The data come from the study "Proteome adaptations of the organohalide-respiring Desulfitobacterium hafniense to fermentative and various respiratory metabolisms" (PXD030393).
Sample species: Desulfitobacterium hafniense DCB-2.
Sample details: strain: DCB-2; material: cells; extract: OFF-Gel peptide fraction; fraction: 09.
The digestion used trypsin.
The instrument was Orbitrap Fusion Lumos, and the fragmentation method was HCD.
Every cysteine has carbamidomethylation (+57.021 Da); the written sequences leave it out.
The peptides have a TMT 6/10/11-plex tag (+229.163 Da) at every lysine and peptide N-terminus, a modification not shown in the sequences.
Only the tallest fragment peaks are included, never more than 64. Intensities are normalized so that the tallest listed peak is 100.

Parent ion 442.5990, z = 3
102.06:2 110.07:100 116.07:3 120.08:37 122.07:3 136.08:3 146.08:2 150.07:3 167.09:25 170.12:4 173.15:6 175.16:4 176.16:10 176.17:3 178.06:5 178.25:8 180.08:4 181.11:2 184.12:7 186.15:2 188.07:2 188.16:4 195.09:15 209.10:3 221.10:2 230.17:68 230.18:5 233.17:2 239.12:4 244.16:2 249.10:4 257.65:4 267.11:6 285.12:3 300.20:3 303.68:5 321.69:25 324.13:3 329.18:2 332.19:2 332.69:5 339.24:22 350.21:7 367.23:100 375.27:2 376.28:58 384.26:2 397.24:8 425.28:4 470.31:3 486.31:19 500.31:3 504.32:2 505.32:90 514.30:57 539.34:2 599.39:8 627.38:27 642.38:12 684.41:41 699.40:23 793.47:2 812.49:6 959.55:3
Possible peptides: {"HFLGHEK": 0.99}
Modified residues: only the fixed ones; Chemical formula: C56[13C]8H98N14[15N]2O14; Matched intensity: 86%; Bond coverage: 6 of 6; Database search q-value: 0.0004; Precursor neutral mass: 1324.775 Da; Stretches of unproven order: none
Assignments:
376.28: y1
505.32: y2
642.38: y3
321.69: y3^2
699.40: y4
350.21: y4^2
812.49: y5
959.55: y6
367.23: b1
184.12: b1^2
514.30: b2
257.65: b2^2
627.38: b3
684.41: b4
244.16: y2-H2O^2
339.24: a1
486.31: a2
599.39: a3
167.09: int(GH-CO)
195.09: int(GH)
239.12: int(HE-CO)
249.10: int(HE-H2O)
267.11: int(HE)
324.13: int(GHE)
102.06: imm(E)
110.07: imm(H)
120.08: imm(F)
230.17: whole tag